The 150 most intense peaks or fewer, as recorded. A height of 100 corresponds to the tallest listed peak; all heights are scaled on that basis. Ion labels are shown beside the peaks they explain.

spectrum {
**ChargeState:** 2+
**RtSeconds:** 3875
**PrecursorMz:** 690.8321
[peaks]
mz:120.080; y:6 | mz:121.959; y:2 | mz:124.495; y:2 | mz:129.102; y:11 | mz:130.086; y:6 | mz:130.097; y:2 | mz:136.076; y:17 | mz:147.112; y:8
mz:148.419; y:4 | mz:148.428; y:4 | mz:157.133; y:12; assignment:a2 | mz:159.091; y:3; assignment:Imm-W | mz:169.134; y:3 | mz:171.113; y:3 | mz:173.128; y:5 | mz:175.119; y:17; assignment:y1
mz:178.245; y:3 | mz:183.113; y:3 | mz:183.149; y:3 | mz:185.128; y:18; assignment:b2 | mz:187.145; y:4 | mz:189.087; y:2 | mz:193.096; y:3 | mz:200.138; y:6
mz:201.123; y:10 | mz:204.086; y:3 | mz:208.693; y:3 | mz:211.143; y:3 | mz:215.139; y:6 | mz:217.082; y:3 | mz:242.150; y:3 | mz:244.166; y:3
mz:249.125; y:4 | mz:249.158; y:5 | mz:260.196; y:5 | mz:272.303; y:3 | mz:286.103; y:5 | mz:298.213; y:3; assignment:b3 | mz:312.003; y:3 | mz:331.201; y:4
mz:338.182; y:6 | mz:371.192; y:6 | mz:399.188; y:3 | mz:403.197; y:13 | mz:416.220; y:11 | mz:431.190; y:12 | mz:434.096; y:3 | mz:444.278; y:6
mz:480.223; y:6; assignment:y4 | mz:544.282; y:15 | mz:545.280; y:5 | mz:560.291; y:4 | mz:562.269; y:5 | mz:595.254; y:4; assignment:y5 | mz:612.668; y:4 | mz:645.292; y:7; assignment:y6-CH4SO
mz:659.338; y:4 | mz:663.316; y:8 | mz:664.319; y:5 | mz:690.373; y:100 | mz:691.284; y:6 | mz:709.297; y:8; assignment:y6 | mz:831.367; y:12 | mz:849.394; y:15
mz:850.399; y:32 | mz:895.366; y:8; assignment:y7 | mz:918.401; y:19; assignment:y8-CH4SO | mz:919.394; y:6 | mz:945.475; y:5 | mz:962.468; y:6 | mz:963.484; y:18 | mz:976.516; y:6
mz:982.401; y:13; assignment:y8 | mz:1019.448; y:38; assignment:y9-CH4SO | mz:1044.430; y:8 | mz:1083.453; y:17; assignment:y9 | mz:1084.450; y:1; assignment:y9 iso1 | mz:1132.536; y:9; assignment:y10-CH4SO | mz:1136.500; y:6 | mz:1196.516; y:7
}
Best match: AIITSWNDGTM(ox)R
P(correct): 99%
Alternative assignments: none
Modified residues: oxidation on M11 | Chemical formula: C58H93N17O20S | Calculated monoisotopic mass: 1379.6503 Da | Precursor mass error: -0.5 ppm | Bond coverage: 8 of 11 | Neutral mass: 1379.650 Da

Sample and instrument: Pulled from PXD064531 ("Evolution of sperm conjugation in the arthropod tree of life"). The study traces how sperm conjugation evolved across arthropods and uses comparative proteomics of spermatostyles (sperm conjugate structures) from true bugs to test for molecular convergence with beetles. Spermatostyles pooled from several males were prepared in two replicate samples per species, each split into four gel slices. The sample: organism: Cuerna striata; material: spermatostyles (pooled from several males); extract: SDS-PAGE gel slice, in-gel tryptic digest; fraction: gel slice 3. Peptides were produced with trypsin as the protease. Which instrument? Orbitrap Fusion Lumos.